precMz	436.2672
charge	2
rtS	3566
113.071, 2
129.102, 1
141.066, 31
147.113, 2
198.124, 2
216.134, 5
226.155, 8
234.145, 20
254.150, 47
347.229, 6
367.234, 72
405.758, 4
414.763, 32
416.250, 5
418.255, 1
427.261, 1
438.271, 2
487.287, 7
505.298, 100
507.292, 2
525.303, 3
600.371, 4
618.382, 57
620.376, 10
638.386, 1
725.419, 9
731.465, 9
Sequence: (carb)-LPLGTLSK (strong, 85%)
PTMs: carbamylation on the N-terminus; Matched intensity: 80%; Backbone bonds with an ion: 5 of 7; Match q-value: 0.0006; Protein: mRNA cap guanine-N(7) methyltransferase (Rnmt, Q9D0L8); Residues: 440-447
Fragment assignments: 129.10 a1 | 147.11 y1 | 216.13 y2-H2O | 226.16 a2 | 234.15 y2 | 254.15 b2 | 347.23 y3 | 367.23 b3 | 427.26 p-H2O^2 | 487.29 y5-H2O | 505.30 y5 | 507.29 b5-H2O | 525.30 b5 | 600.37 y6-H2O | 618.38 y6 | 620.38 b6-H2O | 638.39 b6 | 725.42 b7

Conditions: Sample species: Mus musculus. The peptides result from digestion with trypsin. The peptide ions were fragmented by CID; the mass spectrometer was LTQ Orbitrap.